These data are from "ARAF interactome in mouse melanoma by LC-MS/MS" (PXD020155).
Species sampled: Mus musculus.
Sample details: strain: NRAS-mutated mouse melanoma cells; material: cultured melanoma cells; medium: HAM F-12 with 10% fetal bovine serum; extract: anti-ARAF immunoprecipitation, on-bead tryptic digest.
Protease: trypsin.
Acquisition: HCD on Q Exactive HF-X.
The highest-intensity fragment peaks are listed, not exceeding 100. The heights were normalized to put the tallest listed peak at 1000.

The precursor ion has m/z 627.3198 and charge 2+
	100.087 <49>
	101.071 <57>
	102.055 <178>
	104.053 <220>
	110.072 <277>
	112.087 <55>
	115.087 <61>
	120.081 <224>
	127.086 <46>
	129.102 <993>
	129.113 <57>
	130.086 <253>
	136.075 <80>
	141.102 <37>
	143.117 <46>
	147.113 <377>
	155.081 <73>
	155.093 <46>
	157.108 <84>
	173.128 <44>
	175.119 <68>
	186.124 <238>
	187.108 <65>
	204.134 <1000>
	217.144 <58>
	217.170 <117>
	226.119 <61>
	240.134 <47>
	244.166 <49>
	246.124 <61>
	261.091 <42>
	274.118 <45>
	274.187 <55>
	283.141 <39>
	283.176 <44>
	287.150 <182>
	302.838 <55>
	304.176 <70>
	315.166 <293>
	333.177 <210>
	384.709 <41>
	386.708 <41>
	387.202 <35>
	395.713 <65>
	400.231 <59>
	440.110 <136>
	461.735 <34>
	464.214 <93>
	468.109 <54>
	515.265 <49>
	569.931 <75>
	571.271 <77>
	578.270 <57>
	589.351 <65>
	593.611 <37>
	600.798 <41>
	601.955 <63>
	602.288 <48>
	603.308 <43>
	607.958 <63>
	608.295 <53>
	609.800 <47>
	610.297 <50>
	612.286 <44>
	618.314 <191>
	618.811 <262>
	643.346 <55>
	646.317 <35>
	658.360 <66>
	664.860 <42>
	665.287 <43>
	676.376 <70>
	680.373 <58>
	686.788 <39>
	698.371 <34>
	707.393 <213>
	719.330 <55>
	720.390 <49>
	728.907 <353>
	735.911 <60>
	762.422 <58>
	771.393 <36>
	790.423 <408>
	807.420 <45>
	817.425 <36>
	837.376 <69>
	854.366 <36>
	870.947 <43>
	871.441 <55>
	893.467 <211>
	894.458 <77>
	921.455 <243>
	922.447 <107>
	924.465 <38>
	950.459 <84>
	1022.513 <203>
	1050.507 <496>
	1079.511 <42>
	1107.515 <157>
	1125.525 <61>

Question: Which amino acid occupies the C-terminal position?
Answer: Lysine [K].

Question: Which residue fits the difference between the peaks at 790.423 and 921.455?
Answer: Observed difference: 131.032. Matching residue: methionine (M). Residue mass: 131.040.

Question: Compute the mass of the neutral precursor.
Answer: Take the m/z, subtract 1.00728, multiply what remains by 2, and you get 1252.625 Da.

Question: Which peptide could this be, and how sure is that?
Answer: FRLTASNMEGK (99%)

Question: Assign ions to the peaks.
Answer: imm E at 102.055; imm M at 104.053; imm R-NH3 at 112.087; imm F at 120.081; y1-H2O+ at 129.102; imm R at 129.113; y1-NH3+ at 130.086; y1+ at 147.113; y2-H2O+ at 186.124; y2-NH3+ at 187.108; y2+ at 204.134; int. ME at 261.091; b2-NH3+ at 287.150; b2+ at 304.176; y3-H2O+ at 315.166; y3+ at 333.177; b7-H2O++ at 386.708; b7-NH3++ at 387.202; b7++ at 395.713; b3-NH3+ at 400.231; y4+ at 464.214; y5+ at 578.270; b5+ at 589.351; parent-H2O++ at 618.314; parent-NH3++ at 618.811; b6-H2O+ at 658.360; y6+ at 665.287; b6+ at 676.376; a7+ at 762.422; b7+ at 790.423; y8+ at 837.376; a8+ at 893.467; b8+ at 921.455; y9+ at 950.459; a9+ at 1022.513; b9+ at 1050.507; b10+ at 1107.515

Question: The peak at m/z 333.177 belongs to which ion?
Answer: The ion observed at m/z 333.177 is y3+. It represents the last 3 residues (EGK), charge 1+.

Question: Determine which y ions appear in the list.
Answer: y1, y2, y3, y4, y5, y6, y8 and y9.

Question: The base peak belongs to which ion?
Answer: The identity of the m/z 204.134 peak is y2+: the last 2 residues (GK), charge 1+.

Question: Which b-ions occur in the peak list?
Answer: b2, b5, b6, b7, b8, b9 and b10.